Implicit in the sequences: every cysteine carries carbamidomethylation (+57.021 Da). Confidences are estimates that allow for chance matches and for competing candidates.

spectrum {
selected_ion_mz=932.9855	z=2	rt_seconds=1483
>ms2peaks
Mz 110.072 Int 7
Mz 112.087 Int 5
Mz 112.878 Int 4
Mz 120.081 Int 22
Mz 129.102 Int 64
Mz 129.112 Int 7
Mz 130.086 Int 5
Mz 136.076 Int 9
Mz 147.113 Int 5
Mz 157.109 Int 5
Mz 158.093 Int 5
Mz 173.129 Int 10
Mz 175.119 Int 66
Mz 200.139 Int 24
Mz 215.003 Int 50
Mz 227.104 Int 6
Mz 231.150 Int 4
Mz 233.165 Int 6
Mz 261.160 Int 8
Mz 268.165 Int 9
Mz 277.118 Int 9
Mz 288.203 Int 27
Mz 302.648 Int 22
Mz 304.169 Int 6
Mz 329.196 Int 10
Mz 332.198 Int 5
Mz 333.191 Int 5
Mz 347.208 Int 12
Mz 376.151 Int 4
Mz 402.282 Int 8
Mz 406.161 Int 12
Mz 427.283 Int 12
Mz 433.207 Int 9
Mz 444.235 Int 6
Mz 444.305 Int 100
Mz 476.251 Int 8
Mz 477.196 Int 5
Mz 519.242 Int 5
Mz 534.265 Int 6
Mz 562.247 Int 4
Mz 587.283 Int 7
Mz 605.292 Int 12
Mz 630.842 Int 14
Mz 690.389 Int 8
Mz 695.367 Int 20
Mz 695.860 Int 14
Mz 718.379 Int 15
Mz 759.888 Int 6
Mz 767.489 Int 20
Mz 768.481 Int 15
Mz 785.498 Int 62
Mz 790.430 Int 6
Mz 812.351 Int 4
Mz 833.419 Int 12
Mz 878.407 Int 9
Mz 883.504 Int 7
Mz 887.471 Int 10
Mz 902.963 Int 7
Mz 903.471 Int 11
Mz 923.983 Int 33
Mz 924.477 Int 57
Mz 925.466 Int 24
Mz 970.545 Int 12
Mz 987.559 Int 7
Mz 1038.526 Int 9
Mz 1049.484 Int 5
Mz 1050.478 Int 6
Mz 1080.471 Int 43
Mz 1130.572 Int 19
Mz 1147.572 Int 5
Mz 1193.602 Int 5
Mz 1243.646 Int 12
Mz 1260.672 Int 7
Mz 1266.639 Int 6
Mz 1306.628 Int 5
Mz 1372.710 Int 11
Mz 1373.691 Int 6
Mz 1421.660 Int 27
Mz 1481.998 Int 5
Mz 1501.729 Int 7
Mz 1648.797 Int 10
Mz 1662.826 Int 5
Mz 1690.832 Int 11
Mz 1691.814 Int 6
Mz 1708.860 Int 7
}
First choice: AKFEELCSDLLDRLR - 0.99
Mods: only the fixed ones; Theoretical neutral mass: 1863.9513 Da; Error: +2.8 ppm; Explained intensity: 64%; Backbone bonds with an ion: 11 of 14; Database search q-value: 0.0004; Source protein: Uncharacterized protein (LOC100825296, I1HKJ4); Observed mass: 1863.956 Da; Order not fixed by the main ion series: A1-K2, S8-D9
Marked peaks:
444.31: y3
175.12: y1
785.50: y6
924.48: p-NH3^2
1080.47: b9
923.98: p-H2O^2
1421.66: b12
288.20: y2
200.14: b2
120.08: Imm-F
767.49: y6-H2O
695.37: y11^2
1130.57: y9-NH3
718.38: b6
768.48: y6-NH3
630.84: y10^2
833.42: y13^2
1243.65: y10-NH3
406.16: int. FEE
427.28: y3-NH3
347.21: b3
605.29: b5
1690.83: b14
1648.80: y13-NH3
329.20: b3-H2O
277.12: int. FE
878.41: b7
476.25: b4
987.56: y8
129.11: Imm-R
883.50: y7-NH3
1501.73: y12-NH3
587.28: b5-H2O
1260.67: y10
759.89: y12^2
157.11: y1-H2O
519.24: int. FEEL
1306.63: b11
158.09: y1-NH3
112.09: Imm-R-NH3

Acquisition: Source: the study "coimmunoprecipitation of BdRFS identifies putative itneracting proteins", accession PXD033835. Source species: Brachypodium distachyon. Sample details: material: leaf; health: healthy; extract: co-immunoprecipitation eluate, in-gel trypsin digest. Proteolysis: trypsin. Spectra from Q Exactive HF, fragmentation method HCD.